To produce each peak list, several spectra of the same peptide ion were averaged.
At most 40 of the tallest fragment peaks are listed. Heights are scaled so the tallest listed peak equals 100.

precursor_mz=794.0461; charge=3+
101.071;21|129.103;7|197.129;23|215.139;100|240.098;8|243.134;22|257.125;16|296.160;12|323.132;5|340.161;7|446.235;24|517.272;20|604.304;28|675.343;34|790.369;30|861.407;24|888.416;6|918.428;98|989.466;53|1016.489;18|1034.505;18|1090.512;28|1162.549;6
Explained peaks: 446.24 is y4+; 517.27 is y5+; 604.30 is y6+; 675.34 is y7+; 790.37 is y8+; 861.41 is y9+; 918.43 is y10+; 989.47 is y11+; 1090.51 is y12+; 243.13 is b2+; 1034.51 is b9+; 1162.55 is b10+; 129.10 is y1-H2O+; 296.16 is b3-H2O+; 1016.49 is b9-H2O+; 215.14 is a2+; 257.13 is internal QQ; 101.07 is Imm-Q
Match: EIAQQQHAQQQTAGADASANNAK
Reliability: almost certain
Modified residues: none; Elemental formula: C95H154N34O38; Calculated monoisotopic mass: 2379.1163 Da; Matched intensity: 92%; From protein: Chaperone protein DnaK (dnaK, P0A6Y8); Residues: 600-622; Taxon: Escherichia coli; Order not shown by the fragments: E1-I2, A3-Q9, N20-K23

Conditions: Material from Escherichia coli was analysed. The technique used to fragment the peptides was HCD.